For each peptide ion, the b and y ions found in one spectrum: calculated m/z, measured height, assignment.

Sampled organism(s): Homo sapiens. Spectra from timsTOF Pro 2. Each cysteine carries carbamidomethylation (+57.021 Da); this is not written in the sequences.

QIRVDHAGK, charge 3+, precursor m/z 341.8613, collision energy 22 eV
249.163  100 b4++
612.346  72 b5
391.717  57 y7++
448.259  47 y8++
313.666  46 y6++
275.171  45 y3
527.257  44 y5
375.206  41 b6++
497.319  38 b4
412.230  37 y4
439.236  27 b8++
204.134  21 y2
749.405  10 b6
398.251  9 b3

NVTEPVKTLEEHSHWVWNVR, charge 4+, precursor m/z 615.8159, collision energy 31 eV
910.963  100 y14++
739.850  91 y11++
574.310  82 y4
996.516  57 y7
673.378  47 y5
846.916  45 y13++
542.278  44 y8++
859.457  41 y6
444.209  35 b4
1083.548  35 y8
1009.024  32 y16++
610.807  27 y9++
430.232  26 y6++
556.303  25 b10++
388.230  24 y3
1073.545  12 y17++
960.497  11 y15++
1220.607  10 y9

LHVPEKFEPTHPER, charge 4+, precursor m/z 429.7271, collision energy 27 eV
401.214  100 y3
251.150  67 b2
304.162  41 y2
320.164  41 y5++
350.219  39 b3
538.273  19 y4
733.375  17 y12++
639.321  16 y5
1269.622  16 y10
736.374  15 y6
1012.485  14 y8
865.416  9 y7
635.315  7 y10++
704.409  7 b6

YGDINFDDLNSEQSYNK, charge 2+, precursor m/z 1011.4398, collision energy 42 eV
563.246  100 b5
336.119  97 b3
1053.452  68 b9
511.251  65 y4
639.310  64 y5
424.219  56 y3
1312.565  55 y11
261.156  49 y2
1573.677  40 y13
449.203  38 b4
1082.511  35 y9
940.368  23 b8
710.314  22 b6
1254.527  21 b11
768.352  12 y6
1197.538  12 y10
855.384  11 y7
1167.495  11 b10
1511.629  11 b13
825.341  10 b7
969.427  10 y8
1459.634  10 y12

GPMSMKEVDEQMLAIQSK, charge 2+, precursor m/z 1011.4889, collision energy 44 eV
362.203  100 y3
1104.470  71 b10
504.194  49 b5
860.400  48 b8
1162.577  46 y10
1232.529  44 b11
975.427  42 b9
1261.646  42 y11
546.325  39 y5
1047.550  26 y9
659.409  23 y6
1476.653  22 b13
790.449  12 y7
1390.688  12 y12
475.287  11 y4
1363.569  11 b12
632.289  10 b6
761.332  10 b7

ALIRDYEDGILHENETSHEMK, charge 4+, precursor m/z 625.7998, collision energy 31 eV
820.373  100 y14++
677.806  88 y11++
488.214  62 y8++
544.255  61 y4
1146.579  55 b10
431.227  54 b7++
569.341  52 b5
732.334  52 y6
861.377  38 y7
763.386  37 b13++
762.859  35 y13++
407.196  28 y3
621.264  25 y10++
1033.495  22 b9
1241.521  22 y10
1104.463  21 y9
975.420  12 y8
976.473  12 b8
631.287  10 y5
861.446  10 b7
1354.606  10 y11
732.404  10 b6

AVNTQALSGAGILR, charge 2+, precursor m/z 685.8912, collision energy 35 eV
673.399  100 y7
857.520  68 y9
586.367  58 y6
786.483  41 y8
785.415  35 b8
842.437  32 b9
985.579  25 y10
514.262  24 b5
458.309  21 y4
1086.627  21 y11
1083.579  19 b12
1200.670  19 y12
585.299  15 b6
386.203  14 b4
529.346  12 y5
285.156  10 b3
288.203  10 y2
970.495  9 b11

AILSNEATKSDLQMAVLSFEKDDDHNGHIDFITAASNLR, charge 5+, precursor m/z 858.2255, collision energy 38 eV
1308.128  100 y23++
298.213  97 b3
631.352  85 y6
402.246  76 y3
1311.634  76 b24++
565.788  72 b11++
833.426  69 y15++
560.315  65 y5
732.400  62 y7
1107.579  56 y10
1134.536  56 y20++
1528.787  54 y14
1130.569  40 b11
686.359  38 b13++
699.367  38 b7
787.398  38 b15++
1208.070  38 y21++
845.484  34 y8
707.875  32 y13++
800.415  29 b8
1672.857  24 b16
1243.653  21 b12
489.278  19 y4
1251.586  19 y22++
628.330  16 b6
992.552  15 y9
1414.744  15 y13